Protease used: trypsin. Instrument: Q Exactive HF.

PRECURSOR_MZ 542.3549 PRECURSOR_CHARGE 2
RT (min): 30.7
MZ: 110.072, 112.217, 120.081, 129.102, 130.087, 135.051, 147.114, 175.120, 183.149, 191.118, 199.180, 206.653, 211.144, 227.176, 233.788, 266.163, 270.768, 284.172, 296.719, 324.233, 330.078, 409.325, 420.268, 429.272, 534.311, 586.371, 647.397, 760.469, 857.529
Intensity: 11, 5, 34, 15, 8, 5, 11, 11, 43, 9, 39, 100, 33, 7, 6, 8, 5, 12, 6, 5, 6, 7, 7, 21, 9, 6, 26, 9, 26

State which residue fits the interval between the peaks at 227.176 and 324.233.
The spacing of 97.057 matches proline (P), whose residue mass is 97.053.

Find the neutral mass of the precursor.
Multiplying (m/z − 1.00728) by 2 gives a neutral mass of 1082.695 Da.

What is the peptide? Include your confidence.
ILPLILHHK (confident)

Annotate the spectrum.
110.072 [imm(H)]; 129.102 [y1-18]; 130.087 [y1-17]; 147.114 [y1]; 199.180 [a2]; 227.176 [b2]; 266.163 [y2-18]; 284.172 [y2]; 324.233 [b3]; 429.272 [y7^2]; 534.311 [y4]; 647.397 [y5]; 760.469 [y6]; 857.529 [y7]

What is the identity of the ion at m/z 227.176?
For m/z 227.176, the assignment is b2: the first 2 residues (IL), charge 1+.

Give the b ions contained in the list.
b2 and b3.

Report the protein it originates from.
DNA double-strand break repair nuclease NurA (nurA, Q8U1N8), residues 391 to 399; it is shared, with other genes numbering 1.

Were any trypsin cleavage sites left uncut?
No missed sites.